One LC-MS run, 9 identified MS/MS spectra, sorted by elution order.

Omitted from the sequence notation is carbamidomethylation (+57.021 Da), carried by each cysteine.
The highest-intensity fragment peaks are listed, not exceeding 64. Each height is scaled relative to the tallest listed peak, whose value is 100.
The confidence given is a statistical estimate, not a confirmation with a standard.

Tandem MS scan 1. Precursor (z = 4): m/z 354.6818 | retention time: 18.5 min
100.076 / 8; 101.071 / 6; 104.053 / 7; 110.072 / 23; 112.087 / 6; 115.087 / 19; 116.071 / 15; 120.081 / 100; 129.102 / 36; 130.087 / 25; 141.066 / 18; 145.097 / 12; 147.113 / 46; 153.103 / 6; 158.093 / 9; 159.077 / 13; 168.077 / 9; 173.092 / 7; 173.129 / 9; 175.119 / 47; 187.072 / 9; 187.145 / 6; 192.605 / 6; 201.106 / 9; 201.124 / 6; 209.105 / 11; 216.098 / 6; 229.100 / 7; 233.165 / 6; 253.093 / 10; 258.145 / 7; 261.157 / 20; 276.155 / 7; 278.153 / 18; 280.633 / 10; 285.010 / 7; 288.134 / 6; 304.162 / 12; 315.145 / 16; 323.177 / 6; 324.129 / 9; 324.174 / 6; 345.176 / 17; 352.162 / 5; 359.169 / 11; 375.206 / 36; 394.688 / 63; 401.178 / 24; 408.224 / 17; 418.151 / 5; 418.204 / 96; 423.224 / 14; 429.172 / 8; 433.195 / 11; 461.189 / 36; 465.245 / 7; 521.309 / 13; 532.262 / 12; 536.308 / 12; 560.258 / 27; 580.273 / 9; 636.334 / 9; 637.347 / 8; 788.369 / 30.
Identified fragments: {"175.12": "y1", "304.16": "y2", "418.20": "y3", "209.11": "b2", "324.13": "b3", "461.19": "b4", "560.26": "b5", "280.63": "b5++", "788.37": "b7", "394.69": "b7++", "158.09": "y1-NH3", "401.18": "y3-NH3", "433.20": "a4", "532.26": "a5", "352.16": "internal-DHV", "465.25": "internal-DHVI", "110.07": "imm(H)", "112.09": "imm(R-NH3)"}
Leading candidate: AHDHVIDPINER, probability 0.99
Theoretical neutral mass: 1414.6953 Da | Explained intensity: 40% | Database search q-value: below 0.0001

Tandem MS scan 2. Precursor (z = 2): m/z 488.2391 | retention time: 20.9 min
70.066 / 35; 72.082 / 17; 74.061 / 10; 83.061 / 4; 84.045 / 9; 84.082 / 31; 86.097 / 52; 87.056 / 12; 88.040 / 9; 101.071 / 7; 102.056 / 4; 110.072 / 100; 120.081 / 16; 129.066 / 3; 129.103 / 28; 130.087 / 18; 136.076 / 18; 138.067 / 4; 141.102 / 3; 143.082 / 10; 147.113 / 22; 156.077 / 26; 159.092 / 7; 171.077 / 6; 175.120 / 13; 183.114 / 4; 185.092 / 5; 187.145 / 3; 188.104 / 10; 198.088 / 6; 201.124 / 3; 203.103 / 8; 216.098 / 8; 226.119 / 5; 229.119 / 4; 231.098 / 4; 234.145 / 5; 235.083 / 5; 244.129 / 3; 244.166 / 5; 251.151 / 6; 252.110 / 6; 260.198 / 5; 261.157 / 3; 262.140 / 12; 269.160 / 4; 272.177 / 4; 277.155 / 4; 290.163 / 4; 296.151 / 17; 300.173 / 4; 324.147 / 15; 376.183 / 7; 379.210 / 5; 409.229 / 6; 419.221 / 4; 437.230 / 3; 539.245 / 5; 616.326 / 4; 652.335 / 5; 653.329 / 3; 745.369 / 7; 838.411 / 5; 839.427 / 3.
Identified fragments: {"147.11": "y1", "262.14": "y2", "376.18": "y3", "539.25": "y4", "652.34": "y5", "838.41": "y6", "324.15": "b2", "437.23": "b3", "129.10": "y1-H2O", "130.09": "y1-NH3", "244.13": "y2-H2O", "419.22": "b3-H2O", "296.15": "a2", "272.18": "internal-WL-CO", "277.16": "internal-LY", "300.17": "internal-WL", "84.08": "imm(K-NH3)", "86.10": "imm(L/I)", "87.06": "imm(N)", "88.04": "imm(D)", "110.07": "imm(H)", "136.08": "imm(Y)", "159.09": "imm(W)"}
Leading candidate: HWLYNDK, probability 0.99
Theoretical neutral mass: 974.4610 Da | Explained intensity: 56% | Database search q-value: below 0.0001

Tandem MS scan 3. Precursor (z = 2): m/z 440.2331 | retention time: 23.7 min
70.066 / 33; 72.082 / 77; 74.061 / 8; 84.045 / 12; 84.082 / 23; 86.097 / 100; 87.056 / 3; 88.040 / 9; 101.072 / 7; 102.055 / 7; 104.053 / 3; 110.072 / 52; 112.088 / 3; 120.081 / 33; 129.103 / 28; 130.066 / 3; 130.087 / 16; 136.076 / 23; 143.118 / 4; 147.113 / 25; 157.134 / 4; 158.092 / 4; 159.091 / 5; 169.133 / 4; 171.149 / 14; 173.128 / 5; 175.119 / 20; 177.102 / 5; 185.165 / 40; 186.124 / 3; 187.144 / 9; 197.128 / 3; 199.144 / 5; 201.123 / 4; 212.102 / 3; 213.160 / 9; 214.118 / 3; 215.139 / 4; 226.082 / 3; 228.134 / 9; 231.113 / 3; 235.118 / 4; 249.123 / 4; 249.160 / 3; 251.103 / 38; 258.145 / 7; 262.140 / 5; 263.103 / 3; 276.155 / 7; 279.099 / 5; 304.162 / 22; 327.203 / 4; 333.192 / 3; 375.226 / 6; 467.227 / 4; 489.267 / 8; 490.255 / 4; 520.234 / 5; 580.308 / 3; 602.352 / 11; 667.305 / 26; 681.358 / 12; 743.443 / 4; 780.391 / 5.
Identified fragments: {"175.12": "y1", "304.16": "y2", "520.23": "y4", "667.31": "y5", "780.39": "y6", "213.16": "b2", "158.09": "y1-NH3", "185.17": "a2", "231.11": "internal-FT-H2O", "249.12": "internal-FT", "72.08": "imm(V)", "74.06": "imm(T)", "84.05": "imm(E-H2O)", "86.10": "imm(L/I)", "88.04": "imm(D)", "102.06": "imm(E)", "112.09": "imm(R-NH3)", "120.08": "imm(F)"}
Leading candidate: VIFTDER, probability 0.95
Theoretical neutral mass: 878.4498 Da | Explained intensity: 47% | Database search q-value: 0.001

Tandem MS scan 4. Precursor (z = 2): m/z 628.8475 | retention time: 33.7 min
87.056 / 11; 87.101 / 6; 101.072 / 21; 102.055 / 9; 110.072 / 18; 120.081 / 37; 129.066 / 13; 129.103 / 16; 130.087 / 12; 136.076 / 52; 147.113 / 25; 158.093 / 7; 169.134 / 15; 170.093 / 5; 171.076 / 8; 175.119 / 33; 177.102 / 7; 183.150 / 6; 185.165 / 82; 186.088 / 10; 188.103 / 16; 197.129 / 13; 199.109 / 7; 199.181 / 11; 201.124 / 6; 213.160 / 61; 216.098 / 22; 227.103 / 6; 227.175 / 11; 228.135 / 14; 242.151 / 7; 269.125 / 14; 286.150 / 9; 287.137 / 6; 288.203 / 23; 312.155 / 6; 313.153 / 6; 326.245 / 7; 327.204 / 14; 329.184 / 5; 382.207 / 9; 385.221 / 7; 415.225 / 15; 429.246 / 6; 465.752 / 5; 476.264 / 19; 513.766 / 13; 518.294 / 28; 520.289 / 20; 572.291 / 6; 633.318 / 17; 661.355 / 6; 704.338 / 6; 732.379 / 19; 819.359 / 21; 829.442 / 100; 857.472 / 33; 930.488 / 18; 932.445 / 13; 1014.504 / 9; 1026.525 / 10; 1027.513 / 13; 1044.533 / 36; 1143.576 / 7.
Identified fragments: {"147.11": "y1", "857.47": "y8", "429.25": "y8++", "129.07": "b2", "186.09": "b3", "287.14": "b4", "129.10": "y1-H2O", "130.09": "y1-NH3", "415.23": "y4-NH3", "269.13": "b4-H2O", "382.21": "b5-H2O", "101.07": "a2", "158.09": "a3", "102.06": "imm(E)"}
Leading candidate: GAGTLPSQLVGEK, probability 0.90
Theoretical neutral mass: 1255.6772 Da | Explained intensity: 18% | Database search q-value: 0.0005

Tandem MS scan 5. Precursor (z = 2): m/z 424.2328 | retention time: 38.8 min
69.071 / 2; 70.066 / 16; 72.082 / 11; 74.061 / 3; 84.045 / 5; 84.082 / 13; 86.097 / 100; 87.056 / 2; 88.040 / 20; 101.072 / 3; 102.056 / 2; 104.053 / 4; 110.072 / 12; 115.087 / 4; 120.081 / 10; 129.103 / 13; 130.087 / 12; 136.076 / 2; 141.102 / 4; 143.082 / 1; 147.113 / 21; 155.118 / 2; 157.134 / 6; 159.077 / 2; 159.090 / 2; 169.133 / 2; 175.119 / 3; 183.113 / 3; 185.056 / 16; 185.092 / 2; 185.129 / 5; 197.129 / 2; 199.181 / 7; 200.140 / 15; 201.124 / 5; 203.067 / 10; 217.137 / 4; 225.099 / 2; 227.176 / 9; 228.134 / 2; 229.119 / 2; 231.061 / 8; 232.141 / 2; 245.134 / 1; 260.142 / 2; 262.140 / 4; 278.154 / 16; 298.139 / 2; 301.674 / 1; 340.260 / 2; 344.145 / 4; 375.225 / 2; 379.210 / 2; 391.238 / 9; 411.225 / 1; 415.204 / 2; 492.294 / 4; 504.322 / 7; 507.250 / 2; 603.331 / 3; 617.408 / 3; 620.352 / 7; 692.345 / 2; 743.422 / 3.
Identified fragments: {"147.11": "y1", "278.15": "y2", "391.24": "y3", "504.32": "y4", "617.41": "y5", "231.06": "b2", "344.15": "b3", "129.10": "y1-H2O", "130.09": "y1-NH3", "260.14": "y2-H2O", "88.04": "a1", "203.07": "a2", "199.18": "internal-LI-CO", "201.12": "internal-DL-CO", "217.14": "internal-IM-CO", "227.18": "internal-LI", "229.12": "internal-DL", "245.13": "internal-IM", "340.26": "internal-LII", "84.08": "imm(K-NH3)", "86.10": "imm(L/I)", "104.05": "imm(M)"}
Leading candidate: DDLIIMK, probability 0.99
Theoretical neutral mass: 846.4521 Da | Explained intensity: 61% | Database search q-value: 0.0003

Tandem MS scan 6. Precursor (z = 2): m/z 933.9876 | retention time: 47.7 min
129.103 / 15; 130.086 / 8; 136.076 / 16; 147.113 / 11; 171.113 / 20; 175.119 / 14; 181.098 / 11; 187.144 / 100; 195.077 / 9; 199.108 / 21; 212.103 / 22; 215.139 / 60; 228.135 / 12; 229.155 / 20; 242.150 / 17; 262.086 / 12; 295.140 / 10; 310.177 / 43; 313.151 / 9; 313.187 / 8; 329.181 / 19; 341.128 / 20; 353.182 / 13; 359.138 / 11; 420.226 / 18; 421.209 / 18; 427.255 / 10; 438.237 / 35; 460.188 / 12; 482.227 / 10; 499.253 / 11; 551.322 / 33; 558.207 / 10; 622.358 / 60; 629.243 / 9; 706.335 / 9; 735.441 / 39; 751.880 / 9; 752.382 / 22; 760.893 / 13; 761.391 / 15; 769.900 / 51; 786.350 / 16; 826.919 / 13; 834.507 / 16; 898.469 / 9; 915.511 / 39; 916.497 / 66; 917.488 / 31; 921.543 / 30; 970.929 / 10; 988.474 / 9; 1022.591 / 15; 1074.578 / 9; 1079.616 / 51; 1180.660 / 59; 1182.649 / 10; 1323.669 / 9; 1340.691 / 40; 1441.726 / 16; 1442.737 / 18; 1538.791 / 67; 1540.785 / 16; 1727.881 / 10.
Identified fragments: {"147.11": "y1", "310.18": "y2", "438.24": "y3", "551.32": "y4", "622.36": "y5", "735.44": "y6", "834.51": "y7", "921.54": "y8", "1022.59": "y9", "1079.62": "y10", "1180.66": "y11", "1340.69": "y12", "1441.73": "y13", "1538.79": "y14", "769.90": "y14++", "826.92": "y15++", "215.14": "b2", "329.18": "b3", "129.10": "y1-H2O", "130.09": "y1-NH3", "420.23": "y3-H2O", "421.21": "y3-NH3", "1323.67": "y12-NH3", "760.89": "y14-H2O++", "761.39": "y14-NH3++", "187.14": "a2", "171.11": "internal-PT-CO", "181.10": "internal-PT-H2O", "199.11": "internal-PT", "212.10": "internal-NP", "228.14": "internal-LN", "242.15": "internal-LQ", "262.09": "internal-TC", "295.14": "internal-NPT-H2O", "313.15": "internal-NPT", "313.19": "internal-ALQ", "341.13": "internal-PTC-H2O", "359.14": "internal-PTC", "460.19": "internal-PTCT", "136.08": "imm(Y)", "1442.74": "y13 isotope"}
Leading candidate: TLNPTCTGTSVIALQYK, probability 0.99
Theoretical neutral mass: 1865.9557 Da | Explained intensity: 74% | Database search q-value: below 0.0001

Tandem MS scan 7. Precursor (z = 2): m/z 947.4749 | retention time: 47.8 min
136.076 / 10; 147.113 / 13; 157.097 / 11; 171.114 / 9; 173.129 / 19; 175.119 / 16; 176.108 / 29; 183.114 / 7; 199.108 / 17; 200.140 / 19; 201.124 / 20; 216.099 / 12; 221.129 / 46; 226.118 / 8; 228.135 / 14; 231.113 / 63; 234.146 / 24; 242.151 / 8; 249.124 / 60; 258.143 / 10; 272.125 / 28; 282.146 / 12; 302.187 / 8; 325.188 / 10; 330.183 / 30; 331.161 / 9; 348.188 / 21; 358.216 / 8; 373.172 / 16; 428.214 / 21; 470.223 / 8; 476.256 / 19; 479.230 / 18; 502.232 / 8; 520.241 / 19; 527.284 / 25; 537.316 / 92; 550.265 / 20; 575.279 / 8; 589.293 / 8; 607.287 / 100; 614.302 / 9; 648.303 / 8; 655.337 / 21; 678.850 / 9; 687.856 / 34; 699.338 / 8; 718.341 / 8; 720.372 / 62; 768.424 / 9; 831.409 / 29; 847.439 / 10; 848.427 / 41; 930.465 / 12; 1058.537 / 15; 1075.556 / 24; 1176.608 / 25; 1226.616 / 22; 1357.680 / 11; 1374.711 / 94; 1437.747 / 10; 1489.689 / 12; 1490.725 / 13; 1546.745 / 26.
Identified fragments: {"147.11": "y1", "234.15": "y2", "479.23": "y4", "550.27": "y5", "607.29": "y6", "720.37": "y7", "848.43": "y8", "1075.56": "y10", "1176.61": "y11", "1374.71": "y13", "687.86": "y13++", "249.12": "b2", "348.19": "b3", "520.24": "b5", "718.34": "b7", "1546.75": "b15", "331.16": "y3-NH3", "831.41": "y8-NH3", "930.47": "y9-NH3", "1058.54": "y10-NH3", "1357.68": "y13-NH3", "678.85": "y13-H2O++", "231.11": "b2-H2O", "330.18": "b3-H2O", "502.23": "b5-H2O", "221.13": "a2", "157.10": "internal-VG", "171.11": "internal-IG", "173.13": "internal-TV-CO", "183.11": "internal-TV-H2O", "199.11": "internal-PT", "200.14": "internal-QV-CO", "201.12": "internal-TV", "228.14": "internal-QV", "242.15": "internal-QI", "258.14": "internal-TVG", "272.13": "internal-VGD", "373.17": "internal-TVGD", "428.21": "internal-PTTQ", "527.28": "internal-PTTQV", "655.34": "internal-PTTQVQ"}
Leading candidate: FTVGDPTTQVQIGAMNSK, probability 0.99
Theoretical neutral mass: 1892.9302 Da | Explained intensity: 75% | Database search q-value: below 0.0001

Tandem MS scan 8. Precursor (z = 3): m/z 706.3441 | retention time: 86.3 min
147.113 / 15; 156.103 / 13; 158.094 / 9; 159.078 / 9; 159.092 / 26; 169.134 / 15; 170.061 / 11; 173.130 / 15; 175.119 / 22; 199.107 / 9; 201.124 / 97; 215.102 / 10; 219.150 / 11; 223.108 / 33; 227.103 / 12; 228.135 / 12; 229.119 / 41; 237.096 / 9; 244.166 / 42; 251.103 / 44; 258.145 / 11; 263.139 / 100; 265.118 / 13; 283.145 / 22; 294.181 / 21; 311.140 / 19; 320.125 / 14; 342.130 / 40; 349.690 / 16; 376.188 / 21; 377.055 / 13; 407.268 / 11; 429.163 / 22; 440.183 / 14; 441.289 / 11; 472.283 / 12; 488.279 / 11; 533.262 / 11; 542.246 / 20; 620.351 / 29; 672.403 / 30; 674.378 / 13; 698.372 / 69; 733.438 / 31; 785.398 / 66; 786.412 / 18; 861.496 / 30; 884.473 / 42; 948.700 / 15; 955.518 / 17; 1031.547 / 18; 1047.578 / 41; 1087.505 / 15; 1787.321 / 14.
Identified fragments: {"147.11": "y1", "244.17": "y2", "472.28": "y4", "698.37": "y6", "349.69": "y6++", "884.47": "y8", "1031.55": "y9", "229.12": "b2", "376.19": "b3", "201.12": "a2", "320.13": "internal-DGF", "342.13": "internal-PED", "429.16": "internal-SPED", "440.18": "internal-FYE"}
Leading candidate: DIFYEVDGFFVSPEDLPK, probability 0.99
Theoretical neutral mass: 2116.0041 Da | Explained intensity: 35% | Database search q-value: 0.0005

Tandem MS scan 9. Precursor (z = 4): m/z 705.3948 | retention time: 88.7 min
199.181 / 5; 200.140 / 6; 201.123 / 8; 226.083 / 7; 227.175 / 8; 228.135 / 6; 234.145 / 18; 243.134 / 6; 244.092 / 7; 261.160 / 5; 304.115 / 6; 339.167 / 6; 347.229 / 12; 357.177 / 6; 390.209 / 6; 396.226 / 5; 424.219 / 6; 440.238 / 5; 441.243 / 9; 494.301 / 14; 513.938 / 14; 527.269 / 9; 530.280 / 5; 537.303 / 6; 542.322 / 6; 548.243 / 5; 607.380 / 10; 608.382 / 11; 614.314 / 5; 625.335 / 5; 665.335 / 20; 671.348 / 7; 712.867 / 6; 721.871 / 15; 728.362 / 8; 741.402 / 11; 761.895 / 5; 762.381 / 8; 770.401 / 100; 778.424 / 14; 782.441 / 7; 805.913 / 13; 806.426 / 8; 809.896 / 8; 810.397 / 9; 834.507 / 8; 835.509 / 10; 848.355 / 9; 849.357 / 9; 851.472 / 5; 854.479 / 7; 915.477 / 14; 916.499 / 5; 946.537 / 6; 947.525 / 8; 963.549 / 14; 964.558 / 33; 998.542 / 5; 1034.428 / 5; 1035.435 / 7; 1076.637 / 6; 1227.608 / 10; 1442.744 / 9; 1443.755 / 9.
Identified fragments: {"390.21": "y4", "665.34": "y6", "778.42": "y7", "915.48": "y8", "1442.74": "y13", "721.87": "y13++", "770.40": "y14++", "513.94": "y14+++", "805.91": "y15++", "916.50": "y26+++", "441.24": "b5", "782.44": "b8", "1227.61": "y11-NH3", "614.31": "y11-NH3++", "712.87": "y13-H2O++", "761.90": "y14-NH3++", "424.22": "b5-NH3", "537.30": "b6-NH3", "851.47": "b9-H2O", "964.56": "b10-H2O", "199.18": "internal-IL-CO", "200.14": "internal-NI-CO", "201.12": "internal-SI", "227.18": "internal-IL", "228.14": "internal-NI", "243.13": "internal-EL", "261.16": "internal-IF", "1443.76": "y13 isotope"}
Leading candidate: AAANILIDSILLAPPTSELHIFQGSAR, probability 0.90
Theoretical neutral mass: 2817.5389 Da | Explained intensity: 55% | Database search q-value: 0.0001
Likely co-fragmented peptide: AAYNQNADWIENLLFLSK (3+, m/z 704.03): y2 234.15, y3 347.23, b5 548.24, y5 607.38, y7 834.51, b8 848.36, y8 963.55, b9 1034.43, y9 1076.64

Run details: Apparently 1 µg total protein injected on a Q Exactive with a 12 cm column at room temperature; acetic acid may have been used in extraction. The peptides result from digestion with trypsin. Fragmentation was done with HCD.